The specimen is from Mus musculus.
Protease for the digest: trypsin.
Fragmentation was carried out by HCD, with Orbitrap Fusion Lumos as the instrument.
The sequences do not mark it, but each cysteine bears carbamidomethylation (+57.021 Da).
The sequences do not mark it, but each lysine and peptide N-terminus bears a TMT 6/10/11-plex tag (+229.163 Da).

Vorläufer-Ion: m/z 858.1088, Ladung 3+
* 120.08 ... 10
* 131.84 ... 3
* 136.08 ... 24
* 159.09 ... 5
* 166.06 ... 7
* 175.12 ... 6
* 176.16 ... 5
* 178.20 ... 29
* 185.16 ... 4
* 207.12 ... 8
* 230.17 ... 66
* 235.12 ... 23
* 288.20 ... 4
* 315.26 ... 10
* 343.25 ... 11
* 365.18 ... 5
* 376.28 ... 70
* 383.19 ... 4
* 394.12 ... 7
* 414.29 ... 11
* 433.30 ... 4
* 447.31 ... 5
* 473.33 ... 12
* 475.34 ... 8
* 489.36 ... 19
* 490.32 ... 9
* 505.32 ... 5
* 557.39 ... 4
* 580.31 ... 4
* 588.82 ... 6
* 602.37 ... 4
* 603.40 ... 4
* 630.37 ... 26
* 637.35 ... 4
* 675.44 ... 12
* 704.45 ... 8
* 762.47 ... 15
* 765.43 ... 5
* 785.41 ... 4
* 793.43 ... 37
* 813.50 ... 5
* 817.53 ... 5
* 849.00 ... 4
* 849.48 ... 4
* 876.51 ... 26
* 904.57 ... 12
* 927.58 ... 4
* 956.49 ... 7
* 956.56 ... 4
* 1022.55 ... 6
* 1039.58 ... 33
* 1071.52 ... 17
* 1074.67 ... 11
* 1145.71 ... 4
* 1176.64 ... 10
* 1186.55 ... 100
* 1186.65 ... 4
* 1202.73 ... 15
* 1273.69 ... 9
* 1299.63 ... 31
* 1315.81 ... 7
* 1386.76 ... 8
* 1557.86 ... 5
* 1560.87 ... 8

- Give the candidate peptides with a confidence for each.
  IASEYYDDLPHYNSWIK
P(correct): 0.99
Could also be: none

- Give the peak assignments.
  136.08 is Y immonium; 159.09 is W immonium; 207.12 is internal PH-CO; 230.17 is tag ion; 235.12 is internal PH; 315.26 is a1; 343.25 is b1; 376.28 is y1; 394.12 is internal YDD; 414.29 is b2; 473.33 is a3; 489.36 is y2; 580.31 is y7-NH3^2+; 588.82 is y7^2+; 602.37 is a4; 630.37 is b4; 637.35 is y8^2+; 675.44 is y3; 762.47 is y4; 765.43 is a5; 793.43 is b5; 876.51 is y5; 956.49 is b6; 1022.55 is y6-NH3; 1039.58 is y6; 1071.52 is b7; 1176.64 is y7; 1186.55 is b8; 1273.69 is y8; 1299.63 is b9

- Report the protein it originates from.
  Sphingolipid delta(4)-desaturase DES1 (Degs1, O09005), residues 279 to 295.

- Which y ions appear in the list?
  y1, y2, y3, y4, y5, y6, y7 and y8.

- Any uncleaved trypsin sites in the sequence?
  Missed sites: 0.

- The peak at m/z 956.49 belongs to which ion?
  The signal at m/z 956.49 corresponds to b6, namely the first 6 residues (IASEYY), charge 1+.